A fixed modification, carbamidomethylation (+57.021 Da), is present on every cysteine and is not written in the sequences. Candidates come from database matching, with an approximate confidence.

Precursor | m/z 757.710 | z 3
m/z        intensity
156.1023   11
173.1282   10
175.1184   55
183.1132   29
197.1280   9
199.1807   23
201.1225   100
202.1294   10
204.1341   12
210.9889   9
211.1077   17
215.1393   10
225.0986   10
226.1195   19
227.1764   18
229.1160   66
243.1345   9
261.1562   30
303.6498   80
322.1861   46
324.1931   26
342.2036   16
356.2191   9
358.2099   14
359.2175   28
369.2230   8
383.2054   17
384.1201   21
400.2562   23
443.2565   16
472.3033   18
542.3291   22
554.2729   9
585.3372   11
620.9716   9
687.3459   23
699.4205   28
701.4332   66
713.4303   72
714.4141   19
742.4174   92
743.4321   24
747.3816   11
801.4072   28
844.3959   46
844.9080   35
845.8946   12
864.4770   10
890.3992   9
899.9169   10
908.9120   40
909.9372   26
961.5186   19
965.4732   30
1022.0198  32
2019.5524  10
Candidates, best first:
- EVLLEAQDMAVRDHNVEFR (secure, 99%)
PTMs: none
Chemical formula: C97H155N29O32S
Calculated mass: 2270.1114 Da
Share of listed intensity explained: 39%
Bonds covered: 9 of 18
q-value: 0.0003
Protein match: Large ribosomal subunit protein uL22m (MRPL22, Q9NWU5)
Location: 113-131
Protein's organism: Homo sapiens
Measured neutral mass: 2270.108 Da
Order not fixed by the main ion series: E1-V2, A6-D8, M9-D13, H14-V16
Peaks accounted for:
mz,ion
175.1184,y1
322.1861,y2
226.1195,y3²⁺
801.4072,y6
687.3459,y11²⁺
844.3959,y14²⁺
908.9120,y15²⁺
965.4732,y16²⁺
1022.0198,y17²⁺
229.1160,b2
342.2036,b3
899.9169,y15-H2O²⁺
211.1077,b2-H2O
324.1931,b3-H2O
201.1225,a2
356.2191,internal LLE

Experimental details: Organisms in this study: Caenorhabditis elegans and Homo sapiens. The digestion used trypsin. Fragmentation: HCD; instrument: Q Exactive HF.